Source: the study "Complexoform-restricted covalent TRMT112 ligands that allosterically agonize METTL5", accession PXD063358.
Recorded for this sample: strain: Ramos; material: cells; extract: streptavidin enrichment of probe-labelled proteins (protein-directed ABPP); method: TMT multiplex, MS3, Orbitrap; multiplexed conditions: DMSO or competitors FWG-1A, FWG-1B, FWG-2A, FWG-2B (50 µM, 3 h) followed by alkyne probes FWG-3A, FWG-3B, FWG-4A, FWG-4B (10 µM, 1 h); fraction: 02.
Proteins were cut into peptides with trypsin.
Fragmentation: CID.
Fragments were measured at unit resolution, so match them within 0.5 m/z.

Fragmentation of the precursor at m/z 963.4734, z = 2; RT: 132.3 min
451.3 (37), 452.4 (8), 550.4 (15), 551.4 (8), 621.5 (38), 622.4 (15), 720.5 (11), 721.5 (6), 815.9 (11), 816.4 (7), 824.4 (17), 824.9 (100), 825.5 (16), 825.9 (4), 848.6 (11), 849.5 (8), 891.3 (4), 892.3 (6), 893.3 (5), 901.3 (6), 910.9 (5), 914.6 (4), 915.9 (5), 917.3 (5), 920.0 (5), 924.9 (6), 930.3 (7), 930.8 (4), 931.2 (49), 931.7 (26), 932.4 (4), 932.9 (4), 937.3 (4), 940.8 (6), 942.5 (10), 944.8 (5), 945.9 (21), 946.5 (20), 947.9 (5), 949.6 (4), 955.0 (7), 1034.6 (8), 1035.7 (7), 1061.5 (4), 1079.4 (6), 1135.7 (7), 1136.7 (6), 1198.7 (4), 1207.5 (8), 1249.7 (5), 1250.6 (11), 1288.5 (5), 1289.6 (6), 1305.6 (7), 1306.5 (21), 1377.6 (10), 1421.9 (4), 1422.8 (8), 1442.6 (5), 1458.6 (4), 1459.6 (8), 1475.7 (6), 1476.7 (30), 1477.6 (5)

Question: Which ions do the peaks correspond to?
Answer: y1 +K(tmtpro) 451.3; y2 +V 550.4; y3 +A 621.5; y4 +V 720.5; y5 +Q 848.6; y7 +GE 1034.6; y8 +T 1135.7; y9 +N 1249.7; y11 +GD 1421.9; y13 2+ +PE 824.9; b8 892.3; b12 1305.6; b14 +AV 1475.7; b9-NH3 932.4; b10-NH3 1061.5; b12-NH3 1288.5; b14-NH3 1458.6; y1 13C 452.4; y3 13C 622.4; y4 13C 721.5; y5 13C 849.5; y8 13C 1136.7

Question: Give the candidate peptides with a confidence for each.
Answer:
1. YDPEGDNTGEQVAVK(tmtpro) | confident, 99%

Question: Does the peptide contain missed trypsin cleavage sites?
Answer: No missed cleavages.

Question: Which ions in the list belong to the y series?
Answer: y1, y2, y3, y4, y5, y7, y8, y9, y11 and y13.

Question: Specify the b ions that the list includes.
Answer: b8, b12 and b14.